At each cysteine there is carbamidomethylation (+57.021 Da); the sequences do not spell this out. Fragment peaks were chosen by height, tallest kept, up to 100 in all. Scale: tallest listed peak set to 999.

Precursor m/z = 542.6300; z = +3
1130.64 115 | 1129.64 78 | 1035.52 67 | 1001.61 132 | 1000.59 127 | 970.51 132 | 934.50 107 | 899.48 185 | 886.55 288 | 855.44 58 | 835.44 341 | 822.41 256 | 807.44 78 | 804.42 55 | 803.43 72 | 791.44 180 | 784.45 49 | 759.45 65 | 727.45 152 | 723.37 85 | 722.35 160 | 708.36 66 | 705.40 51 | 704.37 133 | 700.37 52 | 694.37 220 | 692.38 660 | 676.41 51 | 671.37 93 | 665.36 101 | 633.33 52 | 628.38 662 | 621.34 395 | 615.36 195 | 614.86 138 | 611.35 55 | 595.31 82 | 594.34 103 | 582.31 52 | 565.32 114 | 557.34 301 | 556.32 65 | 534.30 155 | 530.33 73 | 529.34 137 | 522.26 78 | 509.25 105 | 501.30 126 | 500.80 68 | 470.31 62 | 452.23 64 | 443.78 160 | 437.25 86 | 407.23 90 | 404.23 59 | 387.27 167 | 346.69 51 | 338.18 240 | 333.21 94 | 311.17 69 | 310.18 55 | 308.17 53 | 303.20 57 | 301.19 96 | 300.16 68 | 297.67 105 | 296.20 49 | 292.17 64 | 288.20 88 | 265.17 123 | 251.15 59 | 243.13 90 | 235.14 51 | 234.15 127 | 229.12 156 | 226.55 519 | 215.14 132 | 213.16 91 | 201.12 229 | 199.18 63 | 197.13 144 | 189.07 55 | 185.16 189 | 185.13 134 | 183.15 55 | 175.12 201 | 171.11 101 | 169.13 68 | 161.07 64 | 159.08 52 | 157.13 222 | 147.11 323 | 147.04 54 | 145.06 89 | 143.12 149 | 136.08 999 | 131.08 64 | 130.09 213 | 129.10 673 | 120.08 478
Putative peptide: YKELMGLVASM(+15.99)VLR (high)
Formula: C72H124N18O20S2; Calculated monoisotopic mass: 1624.8681 Da; Precursor error: +0.1 ppm; Matched intensity: 33%; Bond coverage: 9 of 13; Source protein: Uncharacterized protein, gamma-carboxymuconolactone decarboxylase subunit like protein (Ferpe_0427, H9UAM4); Location: 51-64; Protein's organism: Fervidobacterium pennivorans; Observed mass: 1624.868 Da
Peak identities: Imm-Y 136.08 | y6-CH4SO 628.38 | y6 692.38 | y5 621.34 | b7 835.44 | y5-CH4SO 557.34 | y1 175.12 | y7 791.44 | y3 387.27 | b6 722.35 | y4 534.30 | y7-CH4SO 727.45 | b8 934.50 | y11-H2O++ 594.34 | y2 288.20 | a7 807.44 | y5++ 311.17 | b2 292.17 | y6++ 346.69

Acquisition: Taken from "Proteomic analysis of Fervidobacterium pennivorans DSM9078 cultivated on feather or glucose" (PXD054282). The sample was prepared from Fervidobacterium pennivorans DSM 9078. Experimental condition: strain: DSM 9078; genome: CP003260. Digestion of the proteins employed trypsin. Measurements were performed with Orbitrap Exploris 480 as the instrument.